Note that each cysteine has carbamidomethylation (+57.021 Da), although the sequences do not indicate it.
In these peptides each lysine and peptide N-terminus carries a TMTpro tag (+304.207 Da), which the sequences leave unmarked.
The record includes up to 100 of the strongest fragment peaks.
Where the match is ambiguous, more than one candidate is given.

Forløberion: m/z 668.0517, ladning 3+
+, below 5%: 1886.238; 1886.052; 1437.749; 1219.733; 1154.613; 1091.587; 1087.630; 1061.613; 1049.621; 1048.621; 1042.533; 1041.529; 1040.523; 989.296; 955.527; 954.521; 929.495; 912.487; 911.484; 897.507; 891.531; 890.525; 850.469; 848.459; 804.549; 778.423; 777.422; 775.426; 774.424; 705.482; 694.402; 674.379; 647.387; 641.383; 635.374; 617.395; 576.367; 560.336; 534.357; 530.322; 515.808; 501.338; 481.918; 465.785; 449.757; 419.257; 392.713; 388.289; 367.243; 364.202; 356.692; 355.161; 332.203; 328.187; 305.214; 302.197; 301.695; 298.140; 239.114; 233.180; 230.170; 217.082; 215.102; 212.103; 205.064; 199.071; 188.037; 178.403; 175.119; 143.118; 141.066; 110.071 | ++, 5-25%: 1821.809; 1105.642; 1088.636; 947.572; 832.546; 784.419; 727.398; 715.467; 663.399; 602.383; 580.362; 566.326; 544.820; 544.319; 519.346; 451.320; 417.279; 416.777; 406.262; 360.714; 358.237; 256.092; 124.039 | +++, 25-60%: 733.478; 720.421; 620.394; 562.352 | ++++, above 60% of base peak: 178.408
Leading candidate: TLTIVDTGIGM(ox)T(fo)K
Posterior probability: 45%
Not ruled out: TLTLVDTGIGM(ox)T(fo)K (prob. 45%)
Precursor neutral mass: 2001.133 Da
Ions assigned (best match): y1 (451.320); y2 (580.362); y3 (727.398); y3(2+) (364.202); y4 (784.419); y4(2+) (392.713); y5 (897.507); y6 (954.521); b1 (406.262); b2 (519.346); b3 (620.394); b4 (733.478); b5 (832.546); b6 (947.572); b7 (1048.621); b8 (1105.642); y2-18 (562.352); y3-64 (663.399); y3-64(2+) (332.203); y4-64 (720.421); y4-64(2+) (360.714); y6-64 (890.525); b2-18 (501.338); b3-18 (602.383); b4-18 (715.467); b8-18 (1087.630); a4 (705.482); a5 (804.549); internal DT-18 (199.071); internal GM(ox) (205.064); internal VD (215.102); internal DT (217.082); internal IVD (328.187); tag ion (305.214); b7 M+1 (1049.621)

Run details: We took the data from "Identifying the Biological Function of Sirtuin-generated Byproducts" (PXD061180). Species of origin: Homo sapiens. The digest was prepared with trypsin. Which instrument and fragmentation? Orbitrap Fusion Lumos and HCD.